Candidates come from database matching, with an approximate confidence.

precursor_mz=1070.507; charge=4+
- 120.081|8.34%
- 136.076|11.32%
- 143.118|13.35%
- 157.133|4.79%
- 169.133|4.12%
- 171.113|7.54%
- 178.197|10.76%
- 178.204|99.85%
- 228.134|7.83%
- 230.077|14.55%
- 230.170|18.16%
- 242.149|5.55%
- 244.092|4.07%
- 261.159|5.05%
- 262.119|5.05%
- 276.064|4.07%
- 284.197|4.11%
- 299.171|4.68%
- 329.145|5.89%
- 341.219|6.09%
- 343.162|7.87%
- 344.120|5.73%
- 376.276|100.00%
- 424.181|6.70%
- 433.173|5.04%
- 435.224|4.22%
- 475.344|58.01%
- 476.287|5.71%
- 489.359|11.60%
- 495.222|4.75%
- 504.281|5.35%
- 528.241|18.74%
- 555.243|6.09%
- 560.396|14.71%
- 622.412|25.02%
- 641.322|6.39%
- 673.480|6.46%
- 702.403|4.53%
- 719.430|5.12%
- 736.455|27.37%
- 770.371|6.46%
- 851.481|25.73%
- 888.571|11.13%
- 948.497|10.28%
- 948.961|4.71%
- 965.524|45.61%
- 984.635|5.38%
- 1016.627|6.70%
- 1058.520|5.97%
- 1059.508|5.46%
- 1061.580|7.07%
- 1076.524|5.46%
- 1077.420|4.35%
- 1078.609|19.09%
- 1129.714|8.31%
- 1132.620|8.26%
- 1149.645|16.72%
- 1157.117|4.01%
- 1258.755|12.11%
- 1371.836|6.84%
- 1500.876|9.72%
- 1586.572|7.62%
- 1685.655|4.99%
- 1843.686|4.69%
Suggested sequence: GILGYTEDQVVSC[Carbamidomethyl]DFNSNSHSSTFDAGAGIALNDNFVK[TMT6plex]
Probability correct: 0.90
Calculated mass: 4278.0014 Da; Explained intensity: 61%; Observed mass: 4277.999 Da; Stretches of unproven order: G1-I2, T6-V10, V11-I30
Matched peaks:
mz,ion
376.276,y1
475.344,y2
622.412,y3
736.455,y4
851.481,y5
965.524,y6
1078.609,y7
1149.645,y8
171.113,b2
284.197,b3
341.219,b4
504.281,b5
1076.524,b10
719.430,y4-NH3
948.497,y6-NH3
1061.580,y7-NH3
1132.620,y8-NH3
1058.520,b10-H2O
143.118,a2
476.287,a5
228.134,int(QV)
230.077,int(ND)
242.149,int(AGI)
244.092,int(DQ)
262.119,int(FN)
276.064,int(C[Carbamidomethyl]D)
299.171,int(ALN)
343.162,int(DQV)
344.120,int(NDN)
435.224,int(LGYT)
120.081,Imm-F
136.076,Imm-Y
230.170,tag ion

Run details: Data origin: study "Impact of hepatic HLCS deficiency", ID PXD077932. Organism of origin: Mus musculus. Peptides were generated by digestion with trypsin. These are HCD spectra acquired on Orbitrap Fusion Lumos.